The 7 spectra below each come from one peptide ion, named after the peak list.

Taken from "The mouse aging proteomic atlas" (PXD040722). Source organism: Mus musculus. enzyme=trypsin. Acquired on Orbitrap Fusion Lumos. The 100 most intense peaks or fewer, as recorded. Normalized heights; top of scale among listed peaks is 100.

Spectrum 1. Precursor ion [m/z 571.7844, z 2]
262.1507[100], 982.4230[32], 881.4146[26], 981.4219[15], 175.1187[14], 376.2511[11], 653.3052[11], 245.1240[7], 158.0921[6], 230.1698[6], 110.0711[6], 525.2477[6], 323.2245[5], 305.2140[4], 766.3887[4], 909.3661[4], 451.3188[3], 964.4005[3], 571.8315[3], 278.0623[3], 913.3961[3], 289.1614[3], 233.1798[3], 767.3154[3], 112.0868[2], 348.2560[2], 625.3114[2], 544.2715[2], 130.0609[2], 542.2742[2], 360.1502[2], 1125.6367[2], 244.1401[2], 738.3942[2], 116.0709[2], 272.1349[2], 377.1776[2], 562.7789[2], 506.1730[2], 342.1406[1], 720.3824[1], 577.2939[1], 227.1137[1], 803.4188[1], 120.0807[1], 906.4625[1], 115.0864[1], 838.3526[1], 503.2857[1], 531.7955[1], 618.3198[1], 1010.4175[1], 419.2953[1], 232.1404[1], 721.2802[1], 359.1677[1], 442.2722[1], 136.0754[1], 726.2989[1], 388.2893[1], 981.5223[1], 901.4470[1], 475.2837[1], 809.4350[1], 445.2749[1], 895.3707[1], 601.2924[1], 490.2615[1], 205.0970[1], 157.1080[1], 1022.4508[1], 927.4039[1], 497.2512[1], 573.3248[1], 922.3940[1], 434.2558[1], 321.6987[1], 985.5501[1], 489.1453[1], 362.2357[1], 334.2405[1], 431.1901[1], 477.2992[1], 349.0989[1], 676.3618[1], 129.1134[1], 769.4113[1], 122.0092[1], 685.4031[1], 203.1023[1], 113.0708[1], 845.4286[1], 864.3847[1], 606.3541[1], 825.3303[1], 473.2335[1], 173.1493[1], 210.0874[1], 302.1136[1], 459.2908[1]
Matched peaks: 175.1187 (y1), 262.1507 (y2), 377.1776 (y3), 490.2615 (y4), 618.3198 (y5), 767.3154 (y6), 376.2511 (b1), 525.2477 (b2), 653.3052 (b3), 766.3887 (b4), 881.4146 (b5), 157.1080 (y1-H2O), 158.0921 (y1-NH3), 244.1401 (y2-H2O), 245.1240 (y2-NH3), 359.1677 (y3-H2O), 360.1502 (y3-NH3), 473.2335 (y4-NH3), 601.2924 (y5-NH3), 864.3847 (b5-NH3), 348.2560 (a1), 497.2512 (a2), 625.3114 (a3), 738.3942 (a4), 562.7789 (parent-H2O++), 278.0623 (internal-C[+45.9877]Q), 506.1730 (internal-C[+45.9877]QLD), 112.0868 (imm(R-NH3)), 129.1134 (imm(R)), 305.2140 (cleaved tag)
Best hit: [+304.2071]-AC[+45.9877]QLDSR
How sure: 0.90
Other contenders: n/a
Neutral mass: 1141.554 Da

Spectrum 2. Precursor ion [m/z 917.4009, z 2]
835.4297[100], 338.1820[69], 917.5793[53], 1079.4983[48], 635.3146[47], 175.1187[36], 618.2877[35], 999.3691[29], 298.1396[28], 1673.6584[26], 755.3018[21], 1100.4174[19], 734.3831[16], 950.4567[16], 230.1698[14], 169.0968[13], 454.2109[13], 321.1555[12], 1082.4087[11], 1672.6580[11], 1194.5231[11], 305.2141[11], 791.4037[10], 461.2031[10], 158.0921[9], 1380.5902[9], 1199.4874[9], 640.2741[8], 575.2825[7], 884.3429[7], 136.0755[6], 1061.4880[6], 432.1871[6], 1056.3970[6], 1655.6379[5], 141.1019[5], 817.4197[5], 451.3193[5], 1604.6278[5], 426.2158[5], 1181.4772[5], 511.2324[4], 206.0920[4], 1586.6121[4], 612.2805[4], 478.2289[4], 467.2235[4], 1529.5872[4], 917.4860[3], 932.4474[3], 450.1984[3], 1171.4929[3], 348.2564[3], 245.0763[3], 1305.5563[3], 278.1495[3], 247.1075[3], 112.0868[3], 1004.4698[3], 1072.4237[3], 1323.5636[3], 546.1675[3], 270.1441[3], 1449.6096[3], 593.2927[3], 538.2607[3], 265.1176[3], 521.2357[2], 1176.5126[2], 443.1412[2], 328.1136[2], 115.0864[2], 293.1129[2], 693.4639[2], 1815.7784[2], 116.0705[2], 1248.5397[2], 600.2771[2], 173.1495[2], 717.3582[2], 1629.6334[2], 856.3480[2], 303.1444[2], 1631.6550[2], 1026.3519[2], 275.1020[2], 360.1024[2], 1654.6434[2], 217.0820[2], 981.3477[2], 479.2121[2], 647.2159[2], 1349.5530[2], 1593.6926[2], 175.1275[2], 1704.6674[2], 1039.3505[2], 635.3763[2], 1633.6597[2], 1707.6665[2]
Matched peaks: 175.1187 (y1), 338.1820 (y2), 467.2235 (y3), 538.2607 (y4), 635.3146 (y5), 734.3831 (y6), 835.4297 (y7), 950.4567 (y8), 1079.4983 (y9), 1194.5231 (y10), 1323.5636 (y11), 1380.5902 (y12), 454.2109 (b1), 511.2324 (b2), 640.2741 (b3), 755.3018 (b4), 884.3429 (b5), 999.3691 (b6), 1100.4174 (b7), 1199.4874 (b8), 158.0921 (y1-NH3), 321.1555 (y2-NH3), 450.1984 (y3-NH3), 521.2357 (y4-NH3), 618.2877 (y5-NH3), 717.3582 (y6-NH3), 817.4197 (y7-H2O), 932.4474 (y8-H2O), 1061.4880 (y9-H2O), 1176.5126 (y10-H2O), 1305.5563 (y11-H2O), 1082.4087 (b7-H2O), 1181.4772 (b8-H2O), 1349.5530 (b10-H2O), 426.2158 (a1), 612.2805 (a3), 856.3480 (a5), 1072.4237 (a7), 1171.4929 (a8), 141.1019 (internal-PA-CO), 169.0968 (internal-PA), 217.0820 (internal-DT), 245.0763 (internal-ED), 265.1176 (internal-EY-CO), 275.1020 (internal-EY-H2O), 293.1129 (internal-EY), 298.1396 (internal-PAE), 360.1024 (internal-DED), 461.2031 (internal-PAEY), 112.0868 (imm(R-NH3)), 136.0755 (imm(Y)), 305.2141 (cleaved tag)
Best hit: [+304.2071]-C[+45.9877]GEDEDTVPAEYR
How sure: 0.90
Other contenders: n/a
Neutral mass: 1832.787 Da

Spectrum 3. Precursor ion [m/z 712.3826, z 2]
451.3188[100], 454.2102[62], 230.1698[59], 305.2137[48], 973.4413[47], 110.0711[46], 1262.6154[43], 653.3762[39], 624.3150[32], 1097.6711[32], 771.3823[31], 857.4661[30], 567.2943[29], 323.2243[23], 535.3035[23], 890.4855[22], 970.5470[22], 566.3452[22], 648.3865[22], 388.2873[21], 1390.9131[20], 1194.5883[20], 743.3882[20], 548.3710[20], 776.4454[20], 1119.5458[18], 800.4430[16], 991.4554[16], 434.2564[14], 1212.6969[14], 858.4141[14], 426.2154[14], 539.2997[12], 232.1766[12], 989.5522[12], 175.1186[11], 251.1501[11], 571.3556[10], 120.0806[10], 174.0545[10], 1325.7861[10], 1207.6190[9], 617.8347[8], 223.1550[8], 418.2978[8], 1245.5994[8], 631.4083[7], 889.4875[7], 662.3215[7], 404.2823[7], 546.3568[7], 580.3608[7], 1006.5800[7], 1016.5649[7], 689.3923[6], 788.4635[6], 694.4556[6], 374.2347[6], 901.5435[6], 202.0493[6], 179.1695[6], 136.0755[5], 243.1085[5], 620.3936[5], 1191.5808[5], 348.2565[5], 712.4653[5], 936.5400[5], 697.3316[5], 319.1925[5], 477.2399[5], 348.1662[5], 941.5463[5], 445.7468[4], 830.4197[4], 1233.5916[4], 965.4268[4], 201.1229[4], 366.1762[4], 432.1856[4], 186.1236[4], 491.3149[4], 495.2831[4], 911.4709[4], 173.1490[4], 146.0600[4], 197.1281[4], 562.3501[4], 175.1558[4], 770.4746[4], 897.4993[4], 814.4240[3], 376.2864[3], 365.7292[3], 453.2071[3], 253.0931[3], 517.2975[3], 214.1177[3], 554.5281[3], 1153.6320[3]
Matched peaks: 451.3188 (y1), 566.3452 (y2), 653.3762 (y3), 800.4430 (y4), 857.4661 (y5), 970.5470 (y6), 454.2102 (b1), 567.2943 (b2), 624.3150 (b3), 771.3823 (b4), 858.4141 (b5), 973.4413 (b6), 426.2154 (a1), 539.2997 (a2), 743.3882 (a4), 830.4197 (a5), 120.0806 (imm(F)), 305.2137 (cleaved tag)
Best hit: [+304.2071]-C[+45.9877]LGFSDK[+304.2071]
How sure: 0.90
Other contenders: n/a
Neutral mass: 1422.751 Da

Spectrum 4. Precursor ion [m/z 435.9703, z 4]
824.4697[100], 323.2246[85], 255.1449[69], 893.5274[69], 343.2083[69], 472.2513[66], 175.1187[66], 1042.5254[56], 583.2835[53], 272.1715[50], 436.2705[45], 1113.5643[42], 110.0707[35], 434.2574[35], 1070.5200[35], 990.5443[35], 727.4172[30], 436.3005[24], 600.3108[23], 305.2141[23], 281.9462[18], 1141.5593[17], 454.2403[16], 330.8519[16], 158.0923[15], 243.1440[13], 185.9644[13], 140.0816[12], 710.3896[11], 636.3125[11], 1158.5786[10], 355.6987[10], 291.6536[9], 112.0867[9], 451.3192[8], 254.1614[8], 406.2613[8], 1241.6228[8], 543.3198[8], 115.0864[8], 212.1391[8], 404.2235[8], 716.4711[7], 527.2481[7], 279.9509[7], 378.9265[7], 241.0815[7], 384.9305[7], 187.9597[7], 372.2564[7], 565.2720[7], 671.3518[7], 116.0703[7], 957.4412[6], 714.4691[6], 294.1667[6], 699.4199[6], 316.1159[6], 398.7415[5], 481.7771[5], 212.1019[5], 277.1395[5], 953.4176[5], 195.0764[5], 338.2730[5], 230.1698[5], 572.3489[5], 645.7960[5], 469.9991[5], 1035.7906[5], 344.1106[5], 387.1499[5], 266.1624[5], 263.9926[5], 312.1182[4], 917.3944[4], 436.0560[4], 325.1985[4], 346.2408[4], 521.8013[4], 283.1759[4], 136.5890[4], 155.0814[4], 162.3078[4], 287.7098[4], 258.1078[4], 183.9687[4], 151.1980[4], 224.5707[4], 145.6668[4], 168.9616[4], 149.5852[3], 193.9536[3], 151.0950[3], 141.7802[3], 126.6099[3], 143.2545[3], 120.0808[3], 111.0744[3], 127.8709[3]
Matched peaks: 175.1187 (y1), 272.1715 (y2), 136.5890 (y2++), 343.2083 (y3), 472.2513 (y4), 600.3108 (y5), 671.3518 (y6), 917.3944 (y8), 434.2574 (b1), 727.4172 (b3), 243.1440 (b3+++), 824.4697 (b4), 1070.5200 (b6), 1141.5593 (b7), 158.0923 (y1-NH3), 254.1614 (y2-H2O), 255.1449 (y2-NH3), 325.1985 (y3-H2O), 454.2403 (y4-H2O), 583.2835 (y5-NH3), 291.6536 (y5-H2O++), 645.7960 (y11-NH3++), 710.3896 (b3-NH3), 355.6987 (b3-NH3++), 404.2235 (b4-NH3++), 527.2481 (b6-NH3++), 406.2613 (a1), 543.3198 (a2), 699.4199 (a3), 1042.5254 (a6), 1113.5643 (a7), 258.1078 (internal-QE), 294.1667 (internal-HR), 344.1106 (internal-PPC[+45.9877]), 110.0707 (imm(H)), 112.0867 (imm(R-NH3)), 305.2141 (cleaved tag), 111.0744 (imm(H) iso1)
Best hit: [+304.2071]-EHRPPC[+45.9877]AQEAPR
How sure: 0.90
Other contenders: n/a
Neutral mass: 1739.852 Da

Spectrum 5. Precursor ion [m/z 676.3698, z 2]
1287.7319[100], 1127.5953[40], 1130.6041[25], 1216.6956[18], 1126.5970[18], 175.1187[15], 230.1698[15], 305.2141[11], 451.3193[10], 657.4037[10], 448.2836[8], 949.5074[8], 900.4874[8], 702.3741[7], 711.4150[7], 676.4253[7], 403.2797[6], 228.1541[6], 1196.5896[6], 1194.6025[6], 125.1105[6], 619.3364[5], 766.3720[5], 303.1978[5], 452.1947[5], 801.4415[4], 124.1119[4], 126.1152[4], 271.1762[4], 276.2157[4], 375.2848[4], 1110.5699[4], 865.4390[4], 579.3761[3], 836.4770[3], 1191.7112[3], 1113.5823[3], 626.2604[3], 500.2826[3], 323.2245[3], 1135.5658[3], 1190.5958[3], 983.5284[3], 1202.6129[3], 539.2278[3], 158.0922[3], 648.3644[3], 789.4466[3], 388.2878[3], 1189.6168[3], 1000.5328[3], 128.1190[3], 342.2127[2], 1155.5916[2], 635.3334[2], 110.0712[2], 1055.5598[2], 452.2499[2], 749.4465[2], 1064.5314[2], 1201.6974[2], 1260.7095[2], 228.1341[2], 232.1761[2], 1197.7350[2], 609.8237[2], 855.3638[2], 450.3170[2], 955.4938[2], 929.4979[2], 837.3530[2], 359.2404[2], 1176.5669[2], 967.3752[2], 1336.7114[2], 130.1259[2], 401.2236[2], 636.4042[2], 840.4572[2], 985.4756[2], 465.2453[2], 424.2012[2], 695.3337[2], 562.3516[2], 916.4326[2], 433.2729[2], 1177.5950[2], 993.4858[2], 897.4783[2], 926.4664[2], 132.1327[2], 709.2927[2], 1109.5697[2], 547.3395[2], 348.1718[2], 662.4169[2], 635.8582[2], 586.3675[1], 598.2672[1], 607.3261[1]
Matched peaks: 175.1187 (y1), 359.2404 (y3), 586.3675 (y5), 657.4037 (y6), 900.4874 (y8), 452.2499 (b1), 695.3337 (b3), 766.3720 (b4), 865.4390 (b5), 1064.5314 (b7), 158.0922 (y1-NH3), 271.1762 (y2-NH3), 342.2127 (y3-NH3), 702.3741 (b4-CH4SO), 801.4415 (b5-CH4SO), 929.4979 (b6-CH4SO), 1000.5328 (b7-CH4SO), 305.2141 (cleaved tag), 126.1152 (tag reporter)
Best hit: (tmtpro)-M(ox)NEAVQALR
How sure: 0.90
Other contenders: n/a
PTMs: a TMTpro tag on the N-terminus and oxidation on M1
Calculated mass: 1350.7250 Da
Precursor mass error: +0.0 ppm
Bond coverage: 7 of 8
Neutral mass: 1350.725 Da
Stretches of unproven order: N2-E3

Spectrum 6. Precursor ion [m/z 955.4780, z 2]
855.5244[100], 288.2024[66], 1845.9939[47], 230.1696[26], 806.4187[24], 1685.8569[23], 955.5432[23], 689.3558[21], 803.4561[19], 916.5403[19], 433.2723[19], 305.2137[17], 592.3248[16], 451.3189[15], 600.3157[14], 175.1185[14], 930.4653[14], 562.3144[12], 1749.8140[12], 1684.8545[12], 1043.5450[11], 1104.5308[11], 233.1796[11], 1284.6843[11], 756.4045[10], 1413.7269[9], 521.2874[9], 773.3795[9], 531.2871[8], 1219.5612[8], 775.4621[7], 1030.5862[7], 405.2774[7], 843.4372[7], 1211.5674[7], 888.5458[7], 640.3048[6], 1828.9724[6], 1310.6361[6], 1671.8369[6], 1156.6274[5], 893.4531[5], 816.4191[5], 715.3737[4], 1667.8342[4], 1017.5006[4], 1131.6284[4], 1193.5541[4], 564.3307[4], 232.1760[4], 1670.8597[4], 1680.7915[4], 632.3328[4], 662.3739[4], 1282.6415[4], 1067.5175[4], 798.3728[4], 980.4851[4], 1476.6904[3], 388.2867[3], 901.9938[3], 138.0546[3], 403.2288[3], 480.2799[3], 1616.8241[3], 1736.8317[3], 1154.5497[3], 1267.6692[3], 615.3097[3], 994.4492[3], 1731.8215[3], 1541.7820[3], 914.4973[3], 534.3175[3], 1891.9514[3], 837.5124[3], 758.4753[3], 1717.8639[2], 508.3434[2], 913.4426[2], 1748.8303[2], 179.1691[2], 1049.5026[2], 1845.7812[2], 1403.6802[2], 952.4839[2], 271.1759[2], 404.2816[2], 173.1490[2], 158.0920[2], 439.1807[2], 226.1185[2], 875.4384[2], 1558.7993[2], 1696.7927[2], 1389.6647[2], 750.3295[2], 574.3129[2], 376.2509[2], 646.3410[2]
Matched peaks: 451.3189 (y1), 600.3157 (y2), 756.4045 (y4), 843.4372 (y5), 930.4653 (y6), 1017.5006 (y7), 1104.5308 (y8), 1219.5612 (y9), 1389.6647 (y11), 1476.6904 (y12), 521.2874 (b2), 592.3248 (b3), 806.4187 (b5), 893.4531 (b6), 980.4851 (b7), 1067.5175 (b8), 1154.5497 (b9), 1211.5674 (b10), 1310.6361 (b11), 913.4426 (y6-NH3), 574.3129 (b3-H2O), 875.4384 (b6-H2O), 1049.5026 (b8-H2O), 1193.5541 (b10-H2O), 564.3307 (a3), 952.4839 (a7), 1282.6415 (a11), 305.2137 (cleaved tag)
Best hit: [+304.2071]-ESAVDSSSSGVC[+45.9877]K[+304.2071]
How sure: 0.90
Other contenders: n/a
Neutral mass: 1908.941 Da

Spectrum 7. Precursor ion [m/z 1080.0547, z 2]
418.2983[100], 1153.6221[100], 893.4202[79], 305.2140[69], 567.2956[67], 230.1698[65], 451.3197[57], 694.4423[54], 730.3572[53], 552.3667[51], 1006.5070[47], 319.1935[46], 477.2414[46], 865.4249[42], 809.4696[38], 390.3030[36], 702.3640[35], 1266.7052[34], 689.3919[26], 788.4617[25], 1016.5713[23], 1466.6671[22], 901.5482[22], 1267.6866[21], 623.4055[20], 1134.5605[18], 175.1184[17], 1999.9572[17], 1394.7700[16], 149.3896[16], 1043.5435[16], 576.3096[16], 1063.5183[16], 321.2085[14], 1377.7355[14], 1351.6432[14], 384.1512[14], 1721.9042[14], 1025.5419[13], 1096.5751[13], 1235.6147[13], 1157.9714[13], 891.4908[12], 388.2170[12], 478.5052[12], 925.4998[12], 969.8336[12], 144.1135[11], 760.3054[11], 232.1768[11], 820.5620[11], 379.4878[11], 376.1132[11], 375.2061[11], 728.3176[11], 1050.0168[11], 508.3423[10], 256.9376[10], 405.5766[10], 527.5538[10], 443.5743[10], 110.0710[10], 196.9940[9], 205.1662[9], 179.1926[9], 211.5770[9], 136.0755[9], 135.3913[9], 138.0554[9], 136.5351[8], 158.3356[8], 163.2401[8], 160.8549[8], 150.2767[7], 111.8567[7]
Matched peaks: 451.3197 (y1), 552.3667 (y2), 623.4055 (y3), 694.4423 (y4), 809.4696 (y5), 1025.5419 (y7), 1096.5751 (y8), 418.2983 (b1), 567.2956 (b2), 730.3572 (b3), 893.4202 (b4), 1006.5070 (b5), 1063.5183 (b6), 1134.5605 (b7), 1235.6147 (b8), 390.3030 (a1), 702.3640 (a3), 865.4249 (a4), 136.0755 (imm(Y)), 305.2140 (cleaved tag)
Best hit: [+304.2071]-LC[+45.9877]YYIGATDDAATK[+304.2071]
How sure: 0.90
Other contenders: n/a
Neutral mass: 2158.095 Da